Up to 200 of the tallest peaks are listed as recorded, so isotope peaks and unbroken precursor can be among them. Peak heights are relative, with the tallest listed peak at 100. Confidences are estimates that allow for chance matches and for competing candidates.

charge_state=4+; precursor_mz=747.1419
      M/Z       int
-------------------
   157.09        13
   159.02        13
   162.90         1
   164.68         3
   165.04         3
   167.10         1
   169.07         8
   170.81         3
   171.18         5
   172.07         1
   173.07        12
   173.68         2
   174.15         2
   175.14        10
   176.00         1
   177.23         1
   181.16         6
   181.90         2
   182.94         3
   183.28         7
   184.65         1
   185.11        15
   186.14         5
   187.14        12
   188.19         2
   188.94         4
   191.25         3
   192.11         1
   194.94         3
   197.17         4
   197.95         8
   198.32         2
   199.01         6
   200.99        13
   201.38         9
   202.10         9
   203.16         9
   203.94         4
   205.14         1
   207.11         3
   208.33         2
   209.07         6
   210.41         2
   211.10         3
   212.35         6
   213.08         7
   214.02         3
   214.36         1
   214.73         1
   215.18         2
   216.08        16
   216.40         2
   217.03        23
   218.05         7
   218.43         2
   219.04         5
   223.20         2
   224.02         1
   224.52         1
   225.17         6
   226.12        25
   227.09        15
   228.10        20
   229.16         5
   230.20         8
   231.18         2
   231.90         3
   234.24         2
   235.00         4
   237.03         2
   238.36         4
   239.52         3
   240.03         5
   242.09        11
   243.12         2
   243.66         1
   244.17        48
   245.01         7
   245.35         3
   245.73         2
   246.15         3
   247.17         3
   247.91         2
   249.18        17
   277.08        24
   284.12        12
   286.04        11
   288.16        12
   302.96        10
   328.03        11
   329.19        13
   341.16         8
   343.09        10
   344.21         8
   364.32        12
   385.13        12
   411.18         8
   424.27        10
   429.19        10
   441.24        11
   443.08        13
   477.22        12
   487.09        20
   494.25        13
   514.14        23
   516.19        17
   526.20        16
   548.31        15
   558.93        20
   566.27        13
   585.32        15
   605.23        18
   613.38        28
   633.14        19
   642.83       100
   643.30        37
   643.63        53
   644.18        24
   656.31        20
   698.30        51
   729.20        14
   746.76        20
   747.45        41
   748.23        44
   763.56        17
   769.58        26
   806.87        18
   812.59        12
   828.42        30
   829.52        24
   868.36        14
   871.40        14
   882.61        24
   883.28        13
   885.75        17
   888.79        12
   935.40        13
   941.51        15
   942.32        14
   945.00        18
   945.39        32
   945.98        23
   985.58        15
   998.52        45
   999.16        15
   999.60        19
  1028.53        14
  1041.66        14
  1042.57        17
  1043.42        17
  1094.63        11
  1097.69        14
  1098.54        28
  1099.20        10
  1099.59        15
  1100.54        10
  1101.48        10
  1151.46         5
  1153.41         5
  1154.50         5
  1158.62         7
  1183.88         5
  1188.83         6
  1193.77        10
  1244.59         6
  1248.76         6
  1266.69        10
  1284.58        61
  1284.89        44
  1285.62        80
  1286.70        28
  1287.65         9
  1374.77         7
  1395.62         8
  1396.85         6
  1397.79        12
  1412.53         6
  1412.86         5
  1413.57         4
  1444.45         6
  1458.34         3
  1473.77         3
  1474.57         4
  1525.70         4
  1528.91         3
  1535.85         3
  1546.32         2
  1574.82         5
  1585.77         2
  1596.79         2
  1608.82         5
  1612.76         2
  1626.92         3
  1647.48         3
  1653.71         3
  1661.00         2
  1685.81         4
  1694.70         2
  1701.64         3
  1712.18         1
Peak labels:
244.17,y2
656.31,y6
769.58,y7
985.58,y9
1284.58,y12
642.83,y12(2+)
1412.86,y13
763.56,y14(2+)
806.87,y15(2+)
871.40,y16(2+)
945.39,y17(2+)
1193.77,y22(2+)
216.08,b2
157.09,b3(2+)
828.42,b8
941.51,b9
998.52,b10
1097.69,b11
1244.59,b12
226.12,y2-H2O
1266.69,y12-H2O
424.27,b4-H2O
1042.57,b20-H2O(2+)
Best hit: SKPETGEVIGVFESLQPSDTDLGAK[+57.0215]VPK
Conf.: 70%
Measured neutral mass: 2984.538 Da

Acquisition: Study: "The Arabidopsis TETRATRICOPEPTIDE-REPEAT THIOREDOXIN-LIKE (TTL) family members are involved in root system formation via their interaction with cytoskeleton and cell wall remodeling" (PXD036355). In terms of species, the sample is from Arabidopsis thaliana. Recorded for this sample: material: seedlings (2-week-old); extract: anti-GFP immunoprecipitate. Enzyme used for proteolysis: trypsin. Instrument | Orbitrap Fusion. Low-resolution MS/MS; allow 0.5 m/z on fragment masses.